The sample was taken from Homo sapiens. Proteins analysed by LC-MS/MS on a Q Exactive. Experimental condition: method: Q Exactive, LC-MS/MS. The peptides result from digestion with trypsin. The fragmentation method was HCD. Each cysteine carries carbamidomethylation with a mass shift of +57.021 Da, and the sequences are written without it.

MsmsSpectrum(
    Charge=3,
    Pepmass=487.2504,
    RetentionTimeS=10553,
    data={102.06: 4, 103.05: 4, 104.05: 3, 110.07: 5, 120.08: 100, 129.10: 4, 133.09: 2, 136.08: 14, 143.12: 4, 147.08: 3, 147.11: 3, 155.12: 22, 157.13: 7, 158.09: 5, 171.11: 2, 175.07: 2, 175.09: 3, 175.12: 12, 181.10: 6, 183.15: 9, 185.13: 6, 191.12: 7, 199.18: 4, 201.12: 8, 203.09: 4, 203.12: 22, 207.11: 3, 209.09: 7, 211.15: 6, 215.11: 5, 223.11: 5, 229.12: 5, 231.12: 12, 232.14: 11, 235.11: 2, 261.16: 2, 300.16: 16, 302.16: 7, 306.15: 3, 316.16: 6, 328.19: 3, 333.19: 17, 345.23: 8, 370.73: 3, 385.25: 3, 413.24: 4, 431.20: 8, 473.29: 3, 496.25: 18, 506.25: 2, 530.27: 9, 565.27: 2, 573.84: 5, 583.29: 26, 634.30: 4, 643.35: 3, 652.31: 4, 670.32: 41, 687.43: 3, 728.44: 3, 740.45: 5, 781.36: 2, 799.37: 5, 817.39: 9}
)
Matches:
#1 VMALDIFSSYTGR | confident, 99%
PTMs: none
Formula: C65H102N16O20S
Theoretical neutral mass: 1458.7177 Da
Intensity explained: 74%
Backbone bonds with an ion: 10 of 12
Taxon: Homo sapiens
Observed mass: 1458.729 Da
Ion assignments: 104.05 immonium M | 120.08 immonium F | 136.08 immonium Y | 147.08 int(SS-CO) | 157.13 int(AL-CO) | 158.09 y1-NH3 | 175.07 int(SS) | 175.09 int(MA-CO) | 175.12 y1 | 185.13 int(AL) | 201.12 int(LD-CO) | 203.09 int(MA) | 203.12 a2 | 207.11 int(FS-CO) | 215.11 y2-NH3 | 229.12 int(LD) | 231.12 b2 | 232.14 y2 | 235.11 int(FS) | 261.16 int(IF) | 300.16 int(ALD) | 302.16 b3 | 316.16 y3-NH3 | 333.19 y3 | 413.24 int(ALDI) | 431.20 int(MALD) | 496.25 y4 | 530.27 b5 | 565.27 y5-H2O | 583.29 y5 | 643.35 b6 | 652.31 y6-H2O | 670.32 y6 | 799.37 y7-H2O | 817.39 y7